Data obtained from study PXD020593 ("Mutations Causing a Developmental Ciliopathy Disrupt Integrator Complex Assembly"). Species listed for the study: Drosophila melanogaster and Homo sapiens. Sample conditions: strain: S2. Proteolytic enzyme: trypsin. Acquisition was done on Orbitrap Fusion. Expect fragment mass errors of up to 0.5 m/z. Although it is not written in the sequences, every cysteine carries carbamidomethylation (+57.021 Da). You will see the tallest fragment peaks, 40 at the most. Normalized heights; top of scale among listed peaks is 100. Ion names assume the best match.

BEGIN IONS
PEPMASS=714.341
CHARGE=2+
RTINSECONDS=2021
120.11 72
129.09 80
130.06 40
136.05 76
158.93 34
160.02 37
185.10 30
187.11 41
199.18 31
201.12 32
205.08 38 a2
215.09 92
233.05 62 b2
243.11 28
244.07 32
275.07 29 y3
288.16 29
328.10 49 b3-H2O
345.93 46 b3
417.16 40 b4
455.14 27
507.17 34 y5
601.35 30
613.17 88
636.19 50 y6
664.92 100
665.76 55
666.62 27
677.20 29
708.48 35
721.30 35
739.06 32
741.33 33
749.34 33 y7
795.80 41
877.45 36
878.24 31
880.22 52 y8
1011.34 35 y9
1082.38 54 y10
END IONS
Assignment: MTIAMMIETMAGK, probability 99%
Monoisotopic mass: 1426.6692 Da; Share of listed intensity explained: 29%; From protein: DNA-directed RNA polymerase I subunit RPA2 (Polr1B, P20028); Protein positions: 915-927; Taxon: Drosophila melanogaster; Precursor neutral mass: 1426.667 Da; Order not fixed by the main ion series: M1-T2, T9-M10, A11-K13